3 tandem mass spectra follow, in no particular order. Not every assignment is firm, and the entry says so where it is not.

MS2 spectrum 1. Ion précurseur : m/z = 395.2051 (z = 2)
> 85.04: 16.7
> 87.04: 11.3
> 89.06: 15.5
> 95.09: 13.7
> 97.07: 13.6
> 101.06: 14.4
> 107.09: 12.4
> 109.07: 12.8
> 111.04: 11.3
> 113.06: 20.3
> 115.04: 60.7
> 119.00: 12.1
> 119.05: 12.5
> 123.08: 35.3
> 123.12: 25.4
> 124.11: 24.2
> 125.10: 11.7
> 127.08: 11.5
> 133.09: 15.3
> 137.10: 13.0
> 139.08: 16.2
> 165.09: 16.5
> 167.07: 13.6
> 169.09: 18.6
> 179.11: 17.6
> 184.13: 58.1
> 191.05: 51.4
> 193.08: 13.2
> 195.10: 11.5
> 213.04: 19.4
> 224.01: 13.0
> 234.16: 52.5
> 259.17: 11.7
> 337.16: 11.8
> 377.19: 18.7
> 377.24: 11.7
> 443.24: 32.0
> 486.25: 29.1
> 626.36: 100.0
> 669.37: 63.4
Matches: unassigned

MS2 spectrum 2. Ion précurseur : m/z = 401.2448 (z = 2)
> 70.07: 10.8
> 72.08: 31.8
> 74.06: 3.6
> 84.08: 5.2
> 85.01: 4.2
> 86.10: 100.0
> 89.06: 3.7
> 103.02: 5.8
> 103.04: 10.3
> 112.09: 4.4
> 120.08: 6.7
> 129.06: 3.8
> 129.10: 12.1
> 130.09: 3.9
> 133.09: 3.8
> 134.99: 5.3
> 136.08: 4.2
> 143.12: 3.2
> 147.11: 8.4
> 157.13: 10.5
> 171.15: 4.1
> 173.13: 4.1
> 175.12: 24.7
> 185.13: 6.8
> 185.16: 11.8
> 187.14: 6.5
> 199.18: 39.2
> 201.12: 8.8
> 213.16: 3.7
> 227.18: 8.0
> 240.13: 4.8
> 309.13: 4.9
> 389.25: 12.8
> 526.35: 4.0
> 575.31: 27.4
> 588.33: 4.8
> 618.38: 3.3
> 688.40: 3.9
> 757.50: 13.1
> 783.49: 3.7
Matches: no reliable match

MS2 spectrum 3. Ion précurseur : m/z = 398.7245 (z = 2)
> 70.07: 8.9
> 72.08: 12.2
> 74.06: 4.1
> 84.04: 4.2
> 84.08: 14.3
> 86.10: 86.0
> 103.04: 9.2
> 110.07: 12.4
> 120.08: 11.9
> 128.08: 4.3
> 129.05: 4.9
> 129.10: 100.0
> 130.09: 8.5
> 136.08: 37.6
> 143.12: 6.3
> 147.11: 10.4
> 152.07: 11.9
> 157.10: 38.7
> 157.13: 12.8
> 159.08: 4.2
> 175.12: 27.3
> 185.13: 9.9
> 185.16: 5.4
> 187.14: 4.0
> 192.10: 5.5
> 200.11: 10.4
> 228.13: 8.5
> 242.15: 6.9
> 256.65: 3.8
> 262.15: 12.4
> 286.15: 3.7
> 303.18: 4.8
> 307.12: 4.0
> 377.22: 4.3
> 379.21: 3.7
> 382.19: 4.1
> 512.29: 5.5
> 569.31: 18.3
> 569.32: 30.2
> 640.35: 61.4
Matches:
#1 [+43.0058]-IAGIHSR	85%
Chemical formula: C33H57N13O10
Calculated monoisotopic mass: 795.4351 Da
Precursor mass error: -0.9 ppm
Interpreted peaks:
> 70.07: 8.9 [?]
> 72.08: 12.2 [?]
> 74.06: 4.1 [?]
> 84.04: 4.2 [?]
> 84.08: 14.3 [?]
> 86.10: 86.0 [immonium L/I]
> 103.04: 9.2 [?]
> 110.07: 12.4 [immonium H]
> 120.08: 11.9 [?]
> 128.08: 4.3 [?]
> 129.05: 4.9 [?]
> 129.10: 100.0 [a1]
> 130.09: 8.5 [?]
> 136.08: 37.6 [?]
> 143.12: 6.3 [?]
> 147.11: 10.4 [?]
> 152.07: 11.9 [?]
> 157.10: 38.7 [b1]
> 157.13: 12.8 [?]
> 159.08: 4.2 [?]
> 175.12: 27.3 [y1]
> 185.13: 9.9 [?]
> 185.16: 5.4 [?]
> 187.14: 4.0 [?]
> 192.10: 5.5 [?]
> 200.11: 10.4 [?]
> 228.13: 8.5 [b2]
> 242.15: 6.9 [int(AGI)]
> 256.65: 3.8 [y4++]
> 262.15: 12.4 [y2]
> 286.15: 3.7 [?]
> 303.18: 4.8 [?]
> 307.12: 4.0 [?]
> 377.22: 4.3 [?]
> 379.21: 3.7 [int(AGIH)]
> 382.19: 4.1 [y3-NH3]
> 512.29: 5.5 [y4]
> 569.31: 18.3 [?]
> 569.32: 30.2 [y5]
> 640.35: 61.4 [y6]

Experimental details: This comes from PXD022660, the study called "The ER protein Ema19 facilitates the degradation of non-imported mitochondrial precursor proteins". The study covers Chlamydomonas reinhardtii and Saccharomyces cerevisiae. Experimental condition: material: cell lysate; medium: full medium with 2% glucose; extract: GFP-Trap co-immunoprecipitation, on-bead tryptic digest. enzyme=trypsin. MS instrument: Q Exactive HF. Where isotope peaks gave a fragment's charge, it was converted to its singly charged m/z.